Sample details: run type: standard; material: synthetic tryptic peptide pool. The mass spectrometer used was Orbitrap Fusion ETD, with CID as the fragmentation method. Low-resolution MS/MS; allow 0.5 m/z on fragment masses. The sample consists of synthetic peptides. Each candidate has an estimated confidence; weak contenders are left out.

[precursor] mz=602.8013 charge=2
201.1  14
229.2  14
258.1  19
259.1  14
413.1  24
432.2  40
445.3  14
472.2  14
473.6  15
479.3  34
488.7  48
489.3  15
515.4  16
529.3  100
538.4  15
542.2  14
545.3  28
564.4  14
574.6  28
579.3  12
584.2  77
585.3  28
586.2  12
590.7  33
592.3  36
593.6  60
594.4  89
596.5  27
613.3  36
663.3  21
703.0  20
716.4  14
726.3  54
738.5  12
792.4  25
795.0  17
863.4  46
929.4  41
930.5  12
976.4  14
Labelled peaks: 413.1 (y3), 542.2 (y4), 613.3 (y5), 726.3 (y6), 863.4 (y7), 432.2 (y7++), 976.4 (y8), 488.7 (y8++), 545.3 (y9++), 229.2 (b2), 479.3 (b4), 592.3 (b5), 663.3 (b6), 792.4 (b7), 929.4 (b8), 529.3 (b9++), 258.1 (y2-H2O), 201.1 (a2), 593.6 (p-H2O++), 930.5 (b8 iso1)
Likeliest peptide: DILHLAEHQE (prob. 99%)
Formula: C52H81N15O18
Observed mass: 1203.588 Da
Order not fixed by the main ion series: none